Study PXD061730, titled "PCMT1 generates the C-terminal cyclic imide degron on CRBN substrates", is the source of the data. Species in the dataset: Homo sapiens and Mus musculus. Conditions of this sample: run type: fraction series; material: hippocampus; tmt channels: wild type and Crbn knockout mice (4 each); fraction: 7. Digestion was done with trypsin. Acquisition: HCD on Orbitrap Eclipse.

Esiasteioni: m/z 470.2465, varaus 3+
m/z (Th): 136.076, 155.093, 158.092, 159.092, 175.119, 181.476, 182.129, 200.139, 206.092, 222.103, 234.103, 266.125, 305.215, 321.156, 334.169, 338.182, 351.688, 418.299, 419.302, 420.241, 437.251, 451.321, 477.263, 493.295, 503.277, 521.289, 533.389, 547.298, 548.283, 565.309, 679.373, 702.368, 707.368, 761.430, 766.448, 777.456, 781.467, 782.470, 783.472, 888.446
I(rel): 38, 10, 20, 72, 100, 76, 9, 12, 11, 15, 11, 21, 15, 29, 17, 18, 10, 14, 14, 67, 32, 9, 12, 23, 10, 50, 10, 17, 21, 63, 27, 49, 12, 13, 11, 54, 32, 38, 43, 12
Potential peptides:
1) (tmtpro)-DTWHQVYR (0.99)
Intensity explained: 63%
Measured neutral mass: 1407.718 Da
Ions assigned:
- imm. Y, 136.08
- y1-NH3+, 158.09
- imm. W, 159.09
- y1+, 175.12
- int(HQ), 266.13
- tag ion, 305.22
- y2-NH3+, 321.16
- y2+, 338.18
- y5++, 351.69
- b1+, 420.24
- y3+, 437.25
- a2+, 493.30
- b2-H2O+, 503.28
- b2+, 521.29
- y4-H2O+, 547.30
- y4-NH3+, 548.28
- y4+, 565.31
- a3+, 679.37
- y5+, 702.37
- b3+, 707.37
- y6+, 888.45